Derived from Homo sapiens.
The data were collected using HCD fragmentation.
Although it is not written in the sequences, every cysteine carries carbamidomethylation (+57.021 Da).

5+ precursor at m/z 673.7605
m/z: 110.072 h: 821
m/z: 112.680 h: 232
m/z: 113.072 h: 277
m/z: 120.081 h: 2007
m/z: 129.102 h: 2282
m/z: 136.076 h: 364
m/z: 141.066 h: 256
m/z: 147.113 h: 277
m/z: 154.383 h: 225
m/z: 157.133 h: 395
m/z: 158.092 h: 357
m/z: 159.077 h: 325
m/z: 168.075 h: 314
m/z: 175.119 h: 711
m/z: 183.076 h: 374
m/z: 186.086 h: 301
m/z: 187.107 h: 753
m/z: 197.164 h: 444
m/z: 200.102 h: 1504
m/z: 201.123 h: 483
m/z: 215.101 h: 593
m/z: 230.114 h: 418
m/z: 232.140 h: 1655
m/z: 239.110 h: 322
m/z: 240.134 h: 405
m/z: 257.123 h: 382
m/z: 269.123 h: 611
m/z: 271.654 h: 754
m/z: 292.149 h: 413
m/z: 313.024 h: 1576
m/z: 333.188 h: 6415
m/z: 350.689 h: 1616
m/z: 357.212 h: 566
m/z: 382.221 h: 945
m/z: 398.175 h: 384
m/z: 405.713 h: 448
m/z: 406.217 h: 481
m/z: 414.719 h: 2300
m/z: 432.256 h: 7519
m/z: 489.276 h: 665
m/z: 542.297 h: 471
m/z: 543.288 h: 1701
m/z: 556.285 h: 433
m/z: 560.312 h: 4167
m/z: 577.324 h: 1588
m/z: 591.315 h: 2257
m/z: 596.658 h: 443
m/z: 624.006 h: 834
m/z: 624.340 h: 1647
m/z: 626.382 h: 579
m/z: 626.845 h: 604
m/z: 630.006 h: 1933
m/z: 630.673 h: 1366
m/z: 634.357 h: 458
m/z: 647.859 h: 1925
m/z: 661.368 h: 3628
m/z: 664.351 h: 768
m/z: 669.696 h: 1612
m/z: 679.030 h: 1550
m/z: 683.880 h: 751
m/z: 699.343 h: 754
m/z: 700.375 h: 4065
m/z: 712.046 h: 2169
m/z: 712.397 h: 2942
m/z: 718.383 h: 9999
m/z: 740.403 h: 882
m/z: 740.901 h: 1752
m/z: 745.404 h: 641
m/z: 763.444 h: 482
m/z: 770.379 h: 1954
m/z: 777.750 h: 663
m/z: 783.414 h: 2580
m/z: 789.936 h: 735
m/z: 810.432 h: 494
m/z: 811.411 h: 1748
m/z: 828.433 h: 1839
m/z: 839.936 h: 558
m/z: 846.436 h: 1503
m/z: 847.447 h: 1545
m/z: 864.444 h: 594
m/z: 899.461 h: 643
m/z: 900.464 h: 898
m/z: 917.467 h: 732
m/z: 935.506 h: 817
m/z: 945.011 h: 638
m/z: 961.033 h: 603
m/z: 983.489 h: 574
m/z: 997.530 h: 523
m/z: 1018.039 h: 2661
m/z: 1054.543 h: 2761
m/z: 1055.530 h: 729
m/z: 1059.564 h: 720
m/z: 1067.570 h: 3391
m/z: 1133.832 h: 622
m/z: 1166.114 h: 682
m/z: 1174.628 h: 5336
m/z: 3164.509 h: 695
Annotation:
ion	m/z
immonium H	110.072
immonium F	120.081
int GT-18	141.066
y1-17	158.092
int GT	159.077
y1	175.119
int AN	186.086
int VD-28	187.107
int AQ	200.102
int VT	201.123
int VD	215.101
int TQ	230.114
y2	232.140
int AQG	257.123
y5-18^2+	271.654
y3	333.188
y7-18^2+	350.689
b3	357.212
b7^2+	382.221
y8-18^2+	414.719
y4	432.256
b9^2+	489.276
y5-18	542.297
y5-17	543.288
y5	560.312
b11^2+	591.315
b6	626.382
b18^3+	630.006
b12^2+	647.859
y6	661.368
b19^3+	679.030
y7-18	700.375
b20^3+	712.046
y7	718.383
b14^2+	740.403
b14^2+ isotope	740.901
b7	763.444
b22^3+	783.414
b15^2+	789.936
y8-18	828.433
y8	846.436
y8 isotope	847.447
y9-18	899.461
y9-17	900.464
y9	917.467
b27^3+	935.506
b19^2+	1018.039
b20^2+	1067.570
b22-17^2+	1166.114
b22^2+	1174.628
Possible identities:
#1 KIDLGVHVDGFIANVAHTFVVDVAQGTQVTGR via the M+1 peak - 0.90
Modifications: none; Monoisotopic mass: 3362.7735 Da; Share of listed intensity explained: 71%; Backbone bonds with an ion: 21 of 31; Neutral mass: 3363.766 Da (M+1 peak); Order not shown by the fragments: K1-D3, L4-V6, V8-D9, G10-F11, A13-N14, A16-T18, V21-D22